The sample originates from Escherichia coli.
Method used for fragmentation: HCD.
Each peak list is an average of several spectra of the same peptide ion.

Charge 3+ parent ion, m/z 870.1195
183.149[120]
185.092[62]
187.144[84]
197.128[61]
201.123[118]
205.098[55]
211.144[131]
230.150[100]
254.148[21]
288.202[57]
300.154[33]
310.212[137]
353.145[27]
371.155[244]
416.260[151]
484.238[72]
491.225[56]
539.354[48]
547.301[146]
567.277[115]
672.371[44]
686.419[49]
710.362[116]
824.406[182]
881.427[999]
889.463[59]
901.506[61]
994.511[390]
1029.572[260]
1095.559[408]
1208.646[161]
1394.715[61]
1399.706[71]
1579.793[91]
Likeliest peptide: TKPIVFSGAQ[Deamidated]PSGELTIGNYMGALR
Estimated confidence: almost certain
Modified residues: deamidation on Q10
Calculated monoisotopic mass: 2607.3367 Da
Bonds covered: 14 of 24
Protein: Tryptophan--tRNA ligase (trpS, P00954)
Protein's organism: Escherichia coli
Interpreted peaks: y_2 = 288.20 | y_4 = 416.26 | y_5 = 547.30 | y_6 = 710.36 | y_7 = 824.41 | y_8 = 881.43 | y_9 = 994.51 | y_10 = 1095.56 | y_11 = 1208.65 | y_13 = 1394.72 | b_2 = 230.15 | b_5 = 539.35 | b_6 = 686.42 | b_9 = 901.51 | int(PI-CO) = 183.15 | int(PS) = 185.09 | int(PI) = 211.14 | int(GEL) = 300.15 | int(PIV) = 310.21 | int(Q[Deamidated]PSG) = 371.16 | int(PSGEL) = 484.24